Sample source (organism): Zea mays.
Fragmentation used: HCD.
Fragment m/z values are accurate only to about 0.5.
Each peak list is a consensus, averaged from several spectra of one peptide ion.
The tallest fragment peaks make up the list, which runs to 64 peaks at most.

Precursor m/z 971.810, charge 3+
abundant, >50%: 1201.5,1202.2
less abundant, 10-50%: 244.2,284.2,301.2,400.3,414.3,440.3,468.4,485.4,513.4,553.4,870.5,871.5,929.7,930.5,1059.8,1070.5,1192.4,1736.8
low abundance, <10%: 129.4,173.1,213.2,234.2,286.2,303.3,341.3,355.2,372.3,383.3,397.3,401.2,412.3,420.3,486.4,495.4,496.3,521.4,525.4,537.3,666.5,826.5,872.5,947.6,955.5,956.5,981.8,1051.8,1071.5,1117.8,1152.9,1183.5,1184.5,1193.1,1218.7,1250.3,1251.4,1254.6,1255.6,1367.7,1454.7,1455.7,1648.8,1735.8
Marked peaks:
234.2 y2 +SK
420.3 y4 +GE
521.4 y5 +T
826.5 y8 +SSM
955.5 y9 +E
1070.5 y10 +D
1183.5 y11 +I
1254.6 y12 +A
1367.7 y13 +L
1454.7 y14 +S
1648.8 y16 +GH
1735.8 y17 +S
981.8 y19²⁺ +LI
1059.8 y21²⁺ +GV
1201.5 y24²⁺ +PAD
286.2 b3 +IGD
414.3 b4 +Q
513.4 b5 +V
341.3 b7²⁺ +PA
1192.4 y24-H2O²⁺
397.3 b4-NH3
495.4 b5-H2O
496.3 b5-NH3
485.4 a5
956.5 y9 13C
1071.5 y10 13C
1184.5 y11 13C
1255.6 y12 13C
1455.7 y14 13C
1736.8 y17 13C
Interpretation: IGDQVPADGVLISGHSLAIDESSMTGESK, secure
PTMs: none | Explained intensity: 49% | Backbone bonds with an ion: 18 of 28 | Residues the ladder does not order: I1-D3, P6-A7, G9-V10, G14-H15, S22-M24, G26-E27, S28-K29